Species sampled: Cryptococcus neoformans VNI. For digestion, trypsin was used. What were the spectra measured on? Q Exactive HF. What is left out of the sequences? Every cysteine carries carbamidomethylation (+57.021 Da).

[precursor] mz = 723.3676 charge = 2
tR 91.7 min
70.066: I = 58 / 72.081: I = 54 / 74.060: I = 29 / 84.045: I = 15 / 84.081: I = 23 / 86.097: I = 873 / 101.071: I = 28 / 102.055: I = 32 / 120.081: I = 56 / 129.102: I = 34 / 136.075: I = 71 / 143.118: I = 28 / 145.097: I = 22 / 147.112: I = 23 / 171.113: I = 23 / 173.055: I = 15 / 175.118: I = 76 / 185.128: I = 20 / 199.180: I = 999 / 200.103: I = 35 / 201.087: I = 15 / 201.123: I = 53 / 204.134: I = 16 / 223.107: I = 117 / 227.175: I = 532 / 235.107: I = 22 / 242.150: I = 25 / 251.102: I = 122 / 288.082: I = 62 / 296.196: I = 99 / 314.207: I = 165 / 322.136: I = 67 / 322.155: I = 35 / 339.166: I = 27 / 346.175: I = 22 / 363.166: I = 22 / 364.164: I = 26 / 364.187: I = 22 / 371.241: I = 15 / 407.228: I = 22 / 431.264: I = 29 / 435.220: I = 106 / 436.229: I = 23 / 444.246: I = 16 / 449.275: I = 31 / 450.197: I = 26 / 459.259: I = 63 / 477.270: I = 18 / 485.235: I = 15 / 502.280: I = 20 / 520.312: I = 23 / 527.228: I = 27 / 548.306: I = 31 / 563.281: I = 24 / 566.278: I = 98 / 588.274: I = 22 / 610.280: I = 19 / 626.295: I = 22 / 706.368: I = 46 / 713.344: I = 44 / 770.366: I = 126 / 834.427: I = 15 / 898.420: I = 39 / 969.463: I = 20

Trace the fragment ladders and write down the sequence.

A precursor at m/z 723.3676 with charge 2+ means a neutral mass of 1444.721 Da.

y ions: C-terminus first, starting mass water plus a proton (19.018):
y1 175.118: +156.100 = R
y2 322.155: +147.037 = M(+15.99)
y4 566.278: +244.123 = maybe F + P, or L/I + M; order not shown
y5 713.344: +147.066 = F
y6 770.366: +57.022 = G
y7 898.420: +128.054 = Q
y8 969.463: +71.043 = A
The whole peptide (MH+) lies 476.26 above the last y ion, matching a gap, left open

b series | from N-terminus | start H+ (1.007):
b2 227.175: +226.168 = tentatively L/I + L/I
b3 314.207: +87.032 = S
b4 477.270: +163.063 = Y
b5 548.306: +71.036 = A

Result: <gap 226.168>SYAQGF<gap 244.123>M(ox)R, incomplete where a mass is shown.

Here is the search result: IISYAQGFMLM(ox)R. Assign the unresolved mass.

- II: calculated 226.168, observed 226.168
- ML: calculated 244.125, observed 244.123
Calculated mass 1444.721 Da; observed 1444.721 Da.

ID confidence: probable, 90%
Other contenders: IISYAQGFM(ox)LMR - outside chance, 5%
Matched peaks under the best match: immonium Q-NH3 = 84.045, immonium L/I = 86.097, immonium Q = 101.071, immonium F = 120.081, immonium Y = 136.075, y1 = 175.118, a2 = 199.180, int. AQ = 200.103, int. IS = 201.123, int. SY-CO = 223.107, b2 = 227.175, int. YA = 235.107, int. SY = 251.102, b3-H2O = 296.196, b3 = 314.207, y2 = 322.155, int. ISY-H2O = 346.175, int. YAQ = 363.166, int. ISY = 364.187, y3-CH4SO = 371.241, int. ISYA = 435.220, a4 = 449.275, int. SYAQ = 450.197, b4-H2O = 459.259, b4 = 477.270, y8^2 = 485.235, y4-CH4SO = 502.280, a5 = 520.312, b5 = 548.306, y4 = 566.278, y10^2 = 610.280, y6-CH4SO = 706.368, y5 = 713.344, y6 = 770.366, y7-CH4SO = 834.427, y7 = 898.420, y8 = 969.463